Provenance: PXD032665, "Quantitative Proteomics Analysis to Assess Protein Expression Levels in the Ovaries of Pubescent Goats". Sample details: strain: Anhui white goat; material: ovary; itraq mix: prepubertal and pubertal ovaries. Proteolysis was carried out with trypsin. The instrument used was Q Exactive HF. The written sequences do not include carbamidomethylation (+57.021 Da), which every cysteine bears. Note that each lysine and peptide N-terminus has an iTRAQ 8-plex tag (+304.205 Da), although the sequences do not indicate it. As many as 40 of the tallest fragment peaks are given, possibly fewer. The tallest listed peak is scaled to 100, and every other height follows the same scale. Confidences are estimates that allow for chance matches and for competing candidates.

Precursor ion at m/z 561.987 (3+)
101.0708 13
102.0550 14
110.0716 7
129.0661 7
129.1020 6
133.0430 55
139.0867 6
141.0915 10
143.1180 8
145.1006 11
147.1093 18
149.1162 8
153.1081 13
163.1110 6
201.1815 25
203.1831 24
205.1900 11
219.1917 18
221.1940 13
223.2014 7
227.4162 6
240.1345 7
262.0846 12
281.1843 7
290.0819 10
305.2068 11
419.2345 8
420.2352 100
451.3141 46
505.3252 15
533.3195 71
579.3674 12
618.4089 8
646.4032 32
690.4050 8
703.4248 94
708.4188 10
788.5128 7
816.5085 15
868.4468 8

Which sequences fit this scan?
DLLGLCEQK
Match probability: 0.99

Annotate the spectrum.
420.2352	b_1
703.4248	b_4
533.3195	b_2
133.0430	Imm-C(cam)
451.3141	y_1
646.4032	b_3
505.3252	a_2
816.5085	b_5
102.0550	Imm-E
101.0708	Imm-Q
579.3674	y_2
708.4188	y_3
618.4089	a_3
690.4050	y_3-H2O
868.4468	y_4
788.5128	a_5

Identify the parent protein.
Exportin-1 (XPO1, A0A452F3H8), residues 523 to 531 (other genes whose proteins hold it: 1).